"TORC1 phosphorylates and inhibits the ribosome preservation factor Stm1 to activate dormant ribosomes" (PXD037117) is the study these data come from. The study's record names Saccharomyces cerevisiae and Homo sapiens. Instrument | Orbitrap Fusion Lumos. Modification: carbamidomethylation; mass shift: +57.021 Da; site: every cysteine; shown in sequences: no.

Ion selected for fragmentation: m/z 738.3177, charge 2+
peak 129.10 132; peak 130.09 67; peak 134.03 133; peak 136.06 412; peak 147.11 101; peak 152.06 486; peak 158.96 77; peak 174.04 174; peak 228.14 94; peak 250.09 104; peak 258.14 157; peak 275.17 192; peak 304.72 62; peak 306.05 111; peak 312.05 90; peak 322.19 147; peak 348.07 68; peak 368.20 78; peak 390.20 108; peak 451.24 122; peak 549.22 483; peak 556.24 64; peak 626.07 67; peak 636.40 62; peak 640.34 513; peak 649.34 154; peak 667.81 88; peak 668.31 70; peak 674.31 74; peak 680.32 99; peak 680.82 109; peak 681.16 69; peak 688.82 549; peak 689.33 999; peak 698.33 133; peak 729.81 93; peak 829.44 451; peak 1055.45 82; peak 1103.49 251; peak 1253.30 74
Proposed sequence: ARS(ph)AT(ph)PTLQDQK (prob. 0.99)
Chemical formula: C54H96N18O26P2; Calculated mass: 1474.6218 Da; Mass error: -0.7 ppm; Matched intensity: 43%; Backbone bonds with an ion: 5 of 11; Precursor neutral mass: 1474.621 Da; Order not shown by the fragments: A1-R2, S3-T5, P6-Q9
Fragment ions: 129.10: y1-H2O | 130.09: y1-NH3 | 147.11: y1 | 228.14: b2 | 258.14: y2-NH3 | 275.17: y2 | 368.20: b4-H3PO4 | 390.20: y3 | 549.22: b5-H3PO4 | 689.33: p-H3PO4²⁺ | 729.81: p-NH3²⁺ | 829.44: y7 | 1103.49: b10-H3PO4